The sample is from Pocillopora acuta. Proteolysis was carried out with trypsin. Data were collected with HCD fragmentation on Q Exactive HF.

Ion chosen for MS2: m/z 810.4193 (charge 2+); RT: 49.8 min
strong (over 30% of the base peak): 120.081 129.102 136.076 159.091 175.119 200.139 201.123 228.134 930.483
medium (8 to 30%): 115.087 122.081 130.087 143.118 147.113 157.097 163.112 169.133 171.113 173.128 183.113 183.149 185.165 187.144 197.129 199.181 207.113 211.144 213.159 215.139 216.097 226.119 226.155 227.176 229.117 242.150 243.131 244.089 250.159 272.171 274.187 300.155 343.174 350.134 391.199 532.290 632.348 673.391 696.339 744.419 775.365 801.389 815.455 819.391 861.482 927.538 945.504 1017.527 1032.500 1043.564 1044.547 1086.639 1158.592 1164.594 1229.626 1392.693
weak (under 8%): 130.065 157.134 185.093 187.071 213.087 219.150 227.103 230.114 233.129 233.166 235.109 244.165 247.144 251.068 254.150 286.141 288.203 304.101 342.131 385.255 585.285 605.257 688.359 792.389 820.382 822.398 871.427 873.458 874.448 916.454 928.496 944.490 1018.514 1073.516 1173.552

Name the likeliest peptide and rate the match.
NLYADIDAAWQALR, 0.90

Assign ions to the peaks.
m/z 136.076: Y immonium
m/z 200.139: a2
m/z 175.119: y1
m/z 159.091: W immonium
m/z 228.134: b2
m/z 930.483: y8
m/z 1229.626: y11
m/z 1158.592: y10
m/z 391.199: b3
m/z 815.455: y7
m/z 1392.693: y12
m/z 1043.564: y9
m/z 300.155: ADI internal
m/z 744.419: y6
m/z 350.134: YAD internal
m/z 288.203: y2

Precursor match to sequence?
The mass error is +8.4 ppm, as the calculated m/z is 810.4125.